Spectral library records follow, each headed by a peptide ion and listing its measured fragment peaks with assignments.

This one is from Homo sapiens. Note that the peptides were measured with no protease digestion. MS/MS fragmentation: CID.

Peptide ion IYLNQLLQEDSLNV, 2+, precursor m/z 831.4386
[215.948, 151], [239.411, 147], [241.003, 143], [254.212, 165], [273.139, 304], [285.815, 142],
[336.297, 172], [399.751, 161], [410.372, 160], [441.801, 167], [472.448, 185], [507.081, 299],
[559.594, 175], [571.159, 191], [632.331, 440] b5, [676.311, 189] y6, [687.285, 197], [700.057, 167],
[706.868, 441], [745.416, 423] b6, [747.420, 205], [788.465, 182], [789.446, 383], [796.832, 451],
[797.501, 192], [803.135, 442], [804.373, 999] y7, [809.941, 268], [810.470, 219], [810.703, 201],
[812.489, 161], [813.434, 362], [816.386, 295], [822.936, 301] precursor-NH3^2, [858.497, 501] b7, [917.452, 292] y8,
[976.423, 193], [986.556, 357] b8, [1043.584, 201], [1115.602, 395] b9, [1230.648, 199] b10, [1328.256, 212],
[1365.649, 290], [1430.747, 266] b12
Posterior probability: 99%